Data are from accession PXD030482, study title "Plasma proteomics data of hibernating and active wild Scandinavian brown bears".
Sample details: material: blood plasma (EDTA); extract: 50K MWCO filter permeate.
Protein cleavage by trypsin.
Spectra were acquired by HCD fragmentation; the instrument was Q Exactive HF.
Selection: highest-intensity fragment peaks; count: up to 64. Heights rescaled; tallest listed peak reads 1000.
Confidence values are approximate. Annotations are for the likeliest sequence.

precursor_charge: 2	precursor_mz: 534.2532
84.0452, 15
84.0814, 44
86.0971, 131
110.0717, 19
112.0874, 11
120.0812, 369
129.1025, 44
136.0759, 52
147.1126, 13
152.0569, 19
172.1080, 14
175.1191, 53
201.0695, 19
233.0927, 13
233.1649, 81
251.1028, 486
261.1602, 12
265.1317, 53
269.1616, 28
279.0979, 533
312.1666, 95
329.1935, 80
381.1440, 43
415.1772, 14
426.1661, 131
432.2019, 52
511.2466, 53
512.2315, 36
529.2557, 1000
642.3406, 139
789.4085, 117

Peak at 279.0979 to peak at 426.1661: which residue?
The difference is 147.0682, which corresponds to phenylalanine (F), residue mass 147.0684.

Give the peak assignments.
529.2557  y5
279.0979  b2
251.1028  a2
120.0812  Imm-F
642.3406  y6
426.1661  b3
86.0971  Imm-L/I
789.4085  y7
312.1666  y3-NH3
233.1649  internal FI-CO
329.1935  y3
265.1317  y5²⁺
175.1191  y1
432.2019  y4
136.0759  Imm-Y
512.2315  y5-NH3
201.0695  internal PC
415.1772  y4-NH3
261.1602  internal FI
112.0874  Imm-R-NH3

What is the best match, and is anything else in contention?
1. DYFIPCPGR (prob. 0.99)

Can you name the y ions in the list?
y1, y3, y4, y5, y6 and y7.

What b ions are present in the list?
b2 and b3.

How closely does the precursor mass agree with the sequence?
We calculate m/z 534.2526, so the error is +1.2 ppm.

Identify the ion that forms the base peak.
The signal at m/z 529.2557 corresponds to y5, namely the last 5 residues (PCPGR), charge 1+.